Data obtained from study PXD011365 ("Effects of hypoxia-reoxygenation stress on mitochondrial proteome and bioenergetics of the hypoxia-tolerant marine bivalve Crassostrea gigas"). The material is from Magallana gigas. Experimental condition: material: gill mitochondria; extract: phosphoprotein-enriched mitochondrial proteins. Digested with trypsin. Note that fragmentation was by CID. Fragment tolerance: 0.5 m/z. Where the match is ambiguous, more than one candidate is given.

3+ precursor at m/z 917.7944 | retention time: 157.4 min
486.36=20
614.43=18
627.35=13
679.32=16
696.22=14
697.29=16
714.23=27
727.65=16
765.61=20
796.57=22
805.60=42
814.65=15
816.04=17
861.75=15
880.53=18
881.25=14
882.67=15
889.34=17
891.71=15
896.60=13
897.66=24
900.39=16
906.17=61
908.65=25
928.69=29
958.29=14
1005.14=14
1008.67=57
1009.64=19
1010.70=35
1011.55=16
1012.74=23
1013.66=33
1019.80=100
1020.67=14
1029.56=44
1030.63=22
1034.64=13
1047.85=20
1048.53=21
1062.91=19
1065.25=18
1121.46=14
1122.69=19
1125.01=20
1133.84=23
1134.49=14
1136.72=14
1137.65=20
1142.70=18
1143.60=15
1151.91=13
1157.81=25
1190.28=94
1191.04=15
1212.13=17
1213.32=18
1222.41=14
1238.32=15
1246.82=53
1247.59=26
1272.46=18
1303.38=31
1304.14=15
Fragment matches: 1019.80 y17++, 1190.28 b20++, 1246.82 b21++, 1029.56 y9, 805.60 b13++, 1010.70 y17-H2O++, 1303.38 b22++, 928.69 y8, 714.23 b6, 897.66 y15++, 1133.84 b19++, 796.57 y7-H2O or b13-H2O++, 1030.63 y9 M+1, 486.36 y4, 1142.70 y10, 614.43 y5, 816.04 y14++, 727.65 y6, 1143.60 y10 M+1, 814.65 y7, 696.22 b6-H2O, 1121.46 b9, 958.29 b8, 627.35 b5
First choice: YFNDSSPFYQTQMLTNSLQILLK, 99%
Mods: none | Molecular formula: C126H191N29O38S | Precursor error: -0.4 ppm | Explained intensity: 48% | Bond coverage: 14 of 22 | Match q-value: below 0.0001